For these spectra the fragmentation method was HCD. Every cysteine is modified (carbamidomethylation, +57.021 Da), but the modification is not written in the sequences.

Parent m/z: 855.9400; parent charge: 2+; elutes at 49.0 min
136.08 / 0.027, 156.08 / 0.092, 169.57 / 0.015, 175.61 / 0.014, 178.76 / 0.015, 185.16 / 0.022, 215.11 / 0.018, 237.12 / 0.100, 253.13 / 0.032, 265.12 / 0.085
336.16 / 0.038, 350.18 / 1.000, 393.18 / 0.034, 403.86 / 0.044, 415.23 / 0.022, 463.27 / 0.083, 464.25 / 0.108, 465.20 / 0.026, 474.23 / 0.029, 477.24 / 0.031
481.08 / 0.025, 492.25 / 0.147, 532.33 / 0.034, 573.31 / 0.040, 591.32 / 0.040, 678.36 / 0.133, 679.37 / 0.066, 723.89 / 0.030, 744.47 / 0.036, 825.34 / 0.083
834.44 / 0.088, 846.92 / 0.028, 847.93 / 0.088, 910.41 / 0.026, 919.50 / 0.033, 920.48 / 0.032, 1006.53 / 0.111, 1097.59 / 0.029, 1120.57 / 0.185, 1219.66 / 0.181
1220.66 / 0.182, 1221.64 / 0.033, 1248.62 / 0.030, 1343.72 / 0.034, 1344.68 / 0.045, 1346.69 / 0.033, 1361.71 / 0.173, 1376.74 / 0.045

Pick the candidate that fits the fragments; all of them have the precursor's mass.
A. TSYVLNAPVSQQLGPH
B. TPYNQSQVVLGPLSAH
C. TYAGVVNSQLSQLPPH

The answer is TYAGVVNSQLSQLPPH, option C. Matches (b and y ions) = 3 for A, 1 for B and 17 for C.

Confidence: 99%
Peak assignments: 156.08 is y1 | 253.13 is y2 | 350.18 is y3 | 463.27 is y4 | 678.36 is y6 | 919.50 is y8 | 1006.53 is y9 | 1219.66 is y11 | 723.89 is y14²⁺ | 265.12 is b2 | 336.16 is b3 | 393.18 is b4 | 492.25 is b5 | 591.32 is b6 | 1120.57 is b11 | 1248.62 is b12 | 1361.71 is b13 | 679.37 is y13-H2O²⁺ | 474.23 is b5-H2O | 573.31 is b6-H2O | 1344.68 is b13-NH3 | 237.12 is a2 | 464.25 is a5 | 136.08 is imm(Y) | 1220.66 is y11 13C